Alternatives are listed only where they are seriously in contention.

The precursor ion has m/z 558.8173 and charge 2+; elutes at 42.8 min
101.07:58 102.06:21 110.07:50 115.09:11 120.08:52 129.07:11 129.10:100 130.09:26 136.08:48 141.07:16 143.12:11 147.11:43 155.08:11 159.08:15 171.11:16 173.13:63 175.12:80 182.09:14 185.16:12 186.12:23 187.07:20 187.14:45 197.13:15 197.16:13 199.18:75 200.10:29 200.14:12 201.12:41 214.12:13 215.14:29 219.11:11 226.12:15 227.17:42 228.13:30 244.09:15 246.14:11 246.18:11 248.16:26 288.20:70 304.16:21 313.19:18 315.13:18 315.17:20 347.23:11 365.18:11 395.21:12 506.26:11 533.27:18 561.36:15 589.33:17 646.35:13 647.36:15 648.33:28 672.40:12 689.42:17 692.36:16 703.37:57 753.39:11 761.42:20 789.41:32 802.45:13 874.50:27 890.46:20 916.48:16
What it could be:
#1 ADQLQTLVTK | probable, 90%
Molecular formula: C48H85N13O17 | Calculated monoisotopic mass: 1115.6186 Da | Error: +1.3 ppm | Share of listed intensity explained: 21% | Bond coverage: 7 of 9 | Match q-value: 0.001 | From protein: non-specific serine/threonine protein kinase (sti, M9PI41) | Location: 809-818 | Neutral mass: 1115.620 Da | Order taken from the database: A1-D2, T6-L7
Fragment ions: y(1) at 147.11, y(2) at 248.16, y(3) at 347.23, y(5) at 561.36, y(6) at 689.42, b(2) at 187.07, b(3) at 315.13, y(1)-H2O at 129.10, y(1)-NH3 at 130.09, y(6)-NH3 at 672.40, a(2) at 159.08, Imm-Q at 101.07

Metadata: The analysed material came from Drosophila melanogaster. Proteolytic enzyme: trypsin. Instrument = Q Exactive; fragmentation = HCD.